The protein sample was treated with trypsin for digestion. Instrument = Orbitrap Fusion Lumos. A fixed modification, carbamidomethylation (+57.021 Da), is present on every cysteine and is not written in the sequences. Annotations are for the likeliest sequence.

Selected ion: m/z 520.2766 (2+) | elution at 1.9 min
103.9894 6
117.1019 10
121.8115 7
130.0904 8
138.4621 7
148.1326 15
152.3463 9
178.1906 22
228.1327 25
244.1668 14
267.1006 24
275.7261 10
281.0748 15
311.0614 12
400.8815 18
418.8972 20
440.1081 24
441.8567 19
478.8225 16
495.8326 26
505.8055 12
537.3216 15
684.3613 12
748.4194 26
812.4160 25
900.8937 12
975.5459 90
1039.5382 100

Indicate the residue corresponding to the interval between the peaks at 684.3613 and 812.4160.
A gap of 128.0547 fits glutamine (Q), residue mass 128.0586.

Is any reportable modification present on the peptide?
Yes, list oxidation on M4.

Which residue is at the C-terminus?
Residue: lysine (K).

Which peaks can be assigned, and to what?
244.1668 y2, 537.3216 y4, 684.3613 y5, 812.4160 y6, 228.1327 b2, 748.4194 y6-CH4SO, 1039.5382 prec

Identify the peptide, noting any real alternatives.
  VQQM[Oxidation]HRPK (0.99)

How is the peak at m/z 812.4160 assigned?
m/z 812.4160, ion y6, the last 6 residues (QMHRPK), charge 1+.

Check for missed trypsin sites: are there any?
No.

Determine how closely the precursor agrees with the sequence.
The expected m/z is 520.2769, making the error -0.6 ppm.

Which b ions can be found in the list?
b2.